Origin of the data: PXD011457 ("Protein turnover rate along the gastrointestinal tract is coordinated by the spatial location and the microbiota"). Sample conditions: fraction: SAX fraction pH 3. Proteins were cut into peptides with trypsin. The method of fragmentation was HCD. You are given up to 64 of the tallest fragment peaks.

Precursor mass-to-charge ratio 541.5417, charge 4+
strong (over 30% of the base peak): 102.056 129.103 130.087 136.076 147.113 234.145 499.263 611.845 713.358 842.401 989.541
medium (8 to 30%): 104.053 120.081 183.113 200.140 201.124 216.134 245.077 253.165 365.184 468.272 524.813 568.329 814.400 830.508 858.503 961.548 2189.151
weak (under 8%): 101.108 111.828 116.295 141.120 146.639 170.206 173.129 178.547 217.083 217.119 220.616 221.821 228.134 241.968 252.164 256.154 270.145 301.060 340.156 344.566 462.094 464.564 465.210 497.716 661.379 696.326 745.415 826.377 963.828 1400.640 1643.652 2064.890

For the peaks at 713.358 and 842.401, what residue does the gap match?
Observed 129.043, residue mass 129.043, matched to glutamate (E).

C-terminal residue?
Lysine (K)

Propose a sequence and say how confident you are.
NLRDVDEVSSLLRTSIMSK (confidence 0.99)

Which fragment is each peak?
147.11 → y1+
234.15 → y2+
365.18 → y3+
468.27 → y8++
524.81 → y9++
568.33 → y10++
611.85 → y11++
661.38 → y12++
228.13 → b2+
499.26 → b4+
713.36 → b6+
842.40 → b7+
129.10 → y1-H2O+
130.09 → y1-NH3+
216.13 → y2-H2O+
217.12 → y2-NH3+
696.33 → b6-NH3+
200.14 → a2+
814.40 → a7+
173.13 → int SL-CO
183.11 → int SL-H2O
201.12 → int SL
217.08 → int DE-CO
245.08 → int DE
101.11 → immonium K
102.06 → immonium E
104.05 → immonium M

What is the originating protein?
T-complex protein 1 subunit theta (Cct8, P42932), residues 153 to 171 (other genes whose proteins hold it: 1).